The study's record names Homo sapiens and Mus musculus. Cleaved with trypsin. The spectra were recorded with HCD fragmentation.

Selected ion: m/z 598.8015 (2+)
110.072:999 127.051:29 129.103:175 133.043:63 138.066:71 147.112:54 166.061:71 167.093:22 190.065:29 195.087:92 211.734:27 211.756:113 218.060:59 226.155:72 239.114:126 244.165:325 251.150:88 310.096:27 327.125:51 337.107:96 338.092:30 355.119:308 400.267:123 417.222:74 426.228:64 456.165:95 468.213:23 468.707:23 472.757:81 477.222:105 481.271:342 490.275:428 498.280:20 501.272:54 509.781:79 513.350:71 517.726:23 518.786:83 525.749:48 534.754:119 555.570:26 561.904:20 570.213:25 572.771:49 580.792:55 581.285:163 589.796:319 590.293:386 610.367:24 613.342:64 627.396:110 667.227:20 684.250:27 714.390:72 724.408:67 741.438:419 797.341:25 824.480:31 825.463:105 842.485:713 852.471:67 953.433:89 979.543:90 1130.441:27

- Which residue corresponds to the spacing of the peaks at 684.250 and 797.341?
  The gap is 113.091, which matches leucine or isoleucine (L/I), residue mass 113.084.

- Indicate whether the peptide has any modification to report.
  Yes, the peptide carries carbamidomethylation on C1.

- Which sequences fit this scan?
  C[Carbamidomethyl]GHTNNLRPK
Assignment confidence: 99%

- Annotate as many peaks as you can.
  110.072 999 immonium H
127.051 29 none
129.103 175 y1-H2O
133.043 63 a1
138.066 71 none
147.112 54 y1
166.061 71 none
167.093 22 internal GH-CO
190.065 29 a2
195.087 92 internal GH
211.734 27 none
211.756 113 none
218.060 59 b2
226.155 72 y2-H2O
239.114 126 internal HT
244.165 325 y2
251.150 88 none
310.096 27 none
327.125 51 a3
337.107 96 b3-H2O
338.092 30 none
355.119 308 b3
400.267 123 y3
417.222 74 none
426.228 64 none
456.165 95 b4
468.213 23 b8-H2O(2+)
468.707 23 b8-NH3(2+)
472.757 81 none
477.222 105 b8(2+)
481.271 342 y8-H2O(2+)
490.275 428 y8(2+)
498.280 20 internal NNLR
501.272 54 none
509.781 79 y9-H2O(2+)
513.350 71 y4
517.726 23 none
518.786 83 y9(2+)
525.749 48 b9(2+)
534.754 119 none
555.570 26 none
561.904 20 none
570.213 25 b5
572.771 49 none
580.792 55 none
581.285 163 none
589.796 319 precursor-H2O(2+)
590.293 386 precursor-NH3(2+)
610.367 24 y5-NH3
613.342 64 none
627.396 110 y5
667.227 20 b6-NH3
684.250 27 b6
714.390 72 none
724.408 67 y6-NH3
741.438 419 y6
797.341 25 b7
824.480 31 y7-H2O
825.463 105 y7-NH3
842.485 713 y7
852.471 67 none
953.433 89 b8
979.543 90 y8
1130.441 27 none

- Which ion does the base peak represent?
  You are looking at immonium H at m/z 110.072, which corresponds to the immonium ion of histidine.

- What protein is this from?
  Ubiquitin-ribosomal protein eL40 fusion protein (UBA52, P62987, Homo sapiens), residues 115 to 124 (shared; other genes: 1).

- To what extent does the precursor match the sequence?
  Calculated m/z 598.8013 implies an error of +0.4 ppm.